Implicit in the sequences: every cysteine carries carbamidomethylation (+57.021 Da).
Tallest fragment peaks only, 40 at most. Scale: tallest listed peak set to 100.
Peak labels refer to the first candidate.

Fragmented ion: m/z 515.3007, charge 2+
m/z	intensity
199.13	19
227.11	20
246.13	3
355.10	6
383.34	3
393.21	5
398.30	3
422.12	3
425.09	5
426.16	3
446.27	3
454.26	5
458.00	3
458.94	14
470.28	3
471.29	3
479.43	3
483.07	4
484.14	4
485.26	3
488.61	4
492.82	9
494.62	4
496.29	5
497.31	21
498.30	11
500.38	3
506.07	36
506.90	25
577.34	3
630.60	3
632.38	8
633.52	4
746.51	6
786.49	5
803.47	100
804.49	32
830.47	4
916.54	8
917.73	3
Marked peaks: y2 +VK = 246.13; y4 +VT = 446.27; y6 +GE = 632.38; y7 +N = 746.51; y8 +G = 803.47; y9 +L = 916.54; y9++ = 458.94; b2 +IL = 227.11; b4 +GN = 398.30; y8-NH3 = 786.49; a2 = 199.13; parent-H2O++ = 506.07; y8 isotope = 804.49; y9 isotope = 917.73
Possible sequences:
1. ILGNGEVTVK (confidence 99%)
Mods: none | Calculated monoisotopic mass: 1028.5866 Da | Precursor mass error: +0.2 ppm | Share of listed intensity explained: 63%

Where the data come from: Sample details: organism: uncultivated soil bacteria; material: soil (bacterial protein); setting: grassland soil, untreated control area, 5-10 cm depth. Digested with trypsin. Run on LTQ Orbitrap. Fragment masses are of low resolution, good to about 0.5 m/z.